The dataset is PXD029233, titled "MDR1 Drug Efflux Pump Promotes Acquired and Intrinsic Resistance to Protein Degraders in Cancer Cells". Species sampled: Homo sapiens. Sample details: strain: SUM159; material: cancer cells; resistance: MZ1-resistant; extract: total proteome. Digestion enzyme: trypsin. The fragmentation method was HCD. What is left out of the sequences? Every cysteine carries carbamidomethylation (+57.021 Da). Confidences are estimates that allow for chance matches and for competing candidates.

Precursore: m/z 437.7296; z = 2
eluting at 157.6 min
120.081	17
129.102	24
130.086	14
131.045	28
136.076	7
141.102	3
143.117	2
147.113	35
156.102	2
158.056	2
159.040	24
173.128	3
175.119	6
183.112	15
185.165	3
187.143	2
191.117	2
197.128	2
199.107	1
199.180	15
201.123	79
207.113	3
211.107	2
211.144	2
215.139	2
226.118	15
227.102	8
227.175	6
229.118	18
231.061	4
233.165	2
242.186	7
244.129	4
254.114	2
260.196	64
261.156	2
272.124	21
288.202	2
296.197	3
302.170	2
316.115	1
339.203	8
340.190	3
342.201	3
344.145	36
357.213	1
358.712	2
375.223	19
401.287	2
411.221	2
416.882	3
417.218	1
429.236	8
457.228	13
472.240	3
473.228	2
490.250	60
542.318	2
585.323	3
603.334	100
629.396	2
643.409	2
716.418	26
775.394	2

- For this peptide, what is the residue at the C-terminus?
  The residue is lysine (K).

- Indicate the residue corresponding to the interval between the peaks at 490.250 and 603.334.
  Peak-to-peak difference 113.084; matches leucine or isoleucine (L/I), residue mass 113.084.

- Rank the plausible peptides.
  * [Acetyl]-AGTLDLDK, probable

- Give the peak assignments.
  147.113: y1
375.223: y3
490.250: y4
603.334: y5
302.170: y5 2+
272.124: b3
129.102: y1-H2O
130.086: y1-NH3
357.213: y3-H2O
472.240: y4-H2O
473.228: y4-NH3
585.323: y5-H2O
254.114: b3-H2O
244.129: a3
342.201: internal LDL
344.145: internal DLD
457.228: internal LDLD